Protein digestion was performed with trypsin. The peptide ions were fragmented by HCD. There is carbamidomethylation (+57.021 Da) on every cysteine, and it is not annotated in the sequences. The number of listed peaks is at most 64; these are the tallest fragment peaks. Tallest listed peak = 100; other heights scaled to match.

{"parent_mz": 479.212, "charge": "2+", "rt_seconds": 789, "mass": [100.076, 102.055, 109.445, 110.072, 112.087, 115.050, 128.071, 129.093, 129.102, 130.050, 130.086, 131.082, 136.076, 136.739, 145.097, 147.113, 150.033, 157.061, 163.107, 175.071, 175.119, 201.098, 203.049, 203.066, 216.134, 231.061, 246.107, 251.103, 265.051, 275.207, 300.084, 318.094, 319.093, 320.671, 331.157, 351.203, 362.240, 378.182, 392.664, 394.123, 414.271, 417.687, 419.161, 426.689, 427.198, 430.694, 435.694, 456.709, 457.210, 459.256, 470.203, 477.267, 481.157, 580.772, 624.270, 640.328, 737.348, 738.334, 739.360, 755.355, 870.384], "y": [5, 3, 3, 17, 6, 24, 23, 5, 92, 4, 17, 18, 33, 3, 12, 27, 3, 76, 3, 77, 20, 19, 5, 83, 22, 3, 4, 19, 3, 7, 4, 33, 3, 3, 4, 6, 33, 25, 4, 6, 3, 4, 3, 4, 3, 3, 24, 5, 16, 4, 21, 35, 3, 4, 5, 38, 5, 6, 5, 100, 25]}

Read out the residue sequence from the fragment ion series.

The precursor ion at m/z 479.212 carries charge 2+, so its neutral mass is 956.409 Da.

Series: y; read from: C-terminus; start: water plus a proton (19.018):
y1 147.113: +128.095 = K
y2 275.207: +128.094 = K
y3 362.240: +87.033 = S
y4 477.267: +115.027 = D
y5 640.328: +163.061 = Y
y6 755.355: +115.027 = D
y7 870.384: +115.029 = D
Interval from the last y ion to the full peptide (MH+): 87.03 = S

Take a proton (1.007) as the start and read the b series from the N-terminus:
b2 203.066: +202.059 = a gap consistent with A + M, or D + S
b3 318.094: +115.028 = D
b4 481.157: +163.063 = Y

The matching sequence is SDDYDSKK, which has a calculated mass of 956.409 Da.

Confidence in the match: 99%
What each peak is: 147.113 = y1; 275.207 = y2; 362.240 = y3; 477.267 = y4; 640.328 = y5; 320.671 = y5 2+; 755.355 = y6; 378.182 = y6 2+; 870.384 = y7; 435.694 = y7 2+; 203.066 = b2; 318.094 = b3; 481.157 = b4; 129.102 = y1-H2O; 130.086 = y1-NH3; 459.256 = y4-H2O; 737.348 = y6-H2O; 738.334 = y6-NH3; 426.689 = y7-H2O 2+; 300.084 = b3-H2O; 175.071 = a2; 470.203 = precursor-H2O 2+; 216.134 = int. SK; 231.061 = int. DD; 394.123 = int. DDY; 136.076 = imm. Y